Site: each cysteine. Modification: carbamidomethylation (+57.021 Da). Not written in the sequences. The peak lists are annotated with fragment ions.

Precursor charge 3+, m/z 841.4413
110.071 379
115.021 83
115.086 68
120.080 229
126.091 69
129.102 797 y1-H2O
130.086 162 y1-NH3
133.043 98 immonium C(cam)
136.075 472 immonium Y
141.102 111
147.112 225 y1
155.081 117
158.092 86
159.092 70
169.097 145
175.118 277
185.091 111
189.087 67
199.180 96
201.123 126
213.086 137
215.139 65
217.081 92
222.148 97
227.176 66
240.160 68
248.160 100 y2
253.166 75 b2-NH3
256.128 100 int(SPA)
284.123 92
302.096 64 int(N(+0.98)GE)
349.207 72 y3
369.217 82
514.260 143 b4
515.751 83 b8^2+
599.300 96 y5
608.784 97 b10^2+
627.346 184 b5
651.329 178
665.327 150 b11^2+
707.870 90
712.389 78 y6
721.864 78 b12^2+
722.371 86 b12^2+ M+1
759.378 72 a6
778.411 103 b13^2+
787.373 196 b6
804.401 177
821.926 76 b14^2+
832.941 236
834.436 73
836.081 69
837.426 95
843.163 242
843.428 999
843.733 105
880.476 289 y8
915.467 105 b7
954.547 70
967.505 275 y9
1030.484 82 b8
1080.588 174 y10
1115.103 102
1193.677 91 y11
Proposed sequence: IRDELCKN(+0.98)GEILLSPALSYTTK [99%]
PTMs: deamidation on N8; Elemental formula: C110H184N28O37S; Precursor error: -3.1 ppm; Source protein: Protein polybromo-1 (PBRM1, Q86U86); Location: 875-896; Protein's organism: Homo sapiens; Precursor neutral mass: 2521.302 Da; Residues the ladder does not order: I1-E4, G9-E10, P15-A16, S18-Y19

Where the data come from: Source species: Homo sapiens. PBAF (expressed in Expi293F cells) mixed 1:1 with acetylated nucleosome plus ADP-BeF3, cross-linked with DSS, acetone precipitated, reduced, alkylated, trypsin digested, C18 desalted; EASY-nLC, Q Exactive DDA, pLink2 analysis. Recorded for this sample: strain: Expi293F; material: purified recombinant PBAF complex bound to acetylated nucleosome; treatment: DSS cross-linking with ADP-BeF3. Digest: trypsin. Fragmentation: HCD; instrument: Q Exactive.